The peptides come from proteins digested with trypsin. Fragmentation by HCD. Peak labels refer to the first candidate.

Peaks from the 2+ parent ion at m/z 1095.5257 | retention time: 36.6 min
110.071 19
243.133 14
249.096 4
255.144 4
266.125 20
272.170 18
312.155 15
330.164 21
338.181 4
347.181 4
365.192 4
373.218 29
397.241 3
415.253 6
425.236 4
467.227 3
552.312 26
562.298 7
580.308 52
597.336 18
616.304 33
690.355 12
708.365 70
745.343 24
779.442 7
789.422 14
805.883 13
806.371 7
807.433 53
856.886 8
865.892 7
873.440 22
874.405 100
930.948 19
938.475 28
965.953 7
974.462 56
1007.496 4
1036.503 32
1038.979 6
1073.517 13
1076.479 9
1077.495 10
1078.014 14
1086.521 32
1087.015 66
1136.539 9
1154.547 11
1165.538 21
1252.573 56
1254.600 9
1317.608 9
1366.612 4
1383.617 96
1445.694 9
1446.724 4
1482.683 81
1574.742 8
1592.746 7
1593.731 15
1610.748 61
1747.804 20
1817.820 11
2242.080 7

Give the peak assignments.
874.405 = y14^2 | 1383.617 = y11 | 1482.683 = y12 | 708.365 = b6 | 1087.015 = precursor-17^2 | 1610.748 = y13 | 974.462 = y16^2 | 1252.573 = y10 | 807.433 = b7 | 580.308 = b5 | 616.304 = y5 | 1086.521 = precursor-18^2 | 1036.503 = y8 | 373.218 = y3 | 938.475 = b8 | 552.312 = a5 | 745.343 = y6 | 873.440 = y7 | 330.164 = b3 | 1165.538 = y9 | 266.125 = internal HQ | 1747.804 = y14 | 110.071 = H immonium | 930.948 = y15^2 | 272.170 = y2 | 1593.731 = y13-17 | 312.155 = b3-18 | 243.133 = b2 | 789.422 = b7-18 | 805.883 = y13^2 | 690.355 = b6-18 | 1154.547 = b10 | 1817.820 = b15 | 1445.694 = b12 | 1317.608 = b11 | 1136.539 = b10-18 | 1574.742 = b13 | 965.953 = y16-17^2 | 779.442 = a7 | 562.298 = b5-18 | 865.892 = y14-17^2 | 1592.746 = y13-18 | 1038.979 = y17^2 | 255.144 = y2-17 | 365.192 = internal HQV | 425.236 = b4-18 | 1007.496 = b9-18 | 338.181 = internal SIH | 467.227 = internal ESIH

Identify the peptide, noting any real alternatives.
1. LESIHQVMSEYKENETPR, secure, 99%

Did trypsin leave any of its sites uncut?
1 altogether: after K12.

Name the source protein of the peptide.
Putative ankyrin repeat domain-containing protein 26-like protein (ANKRD26P1, Q6NSI1), residues 213 to 230.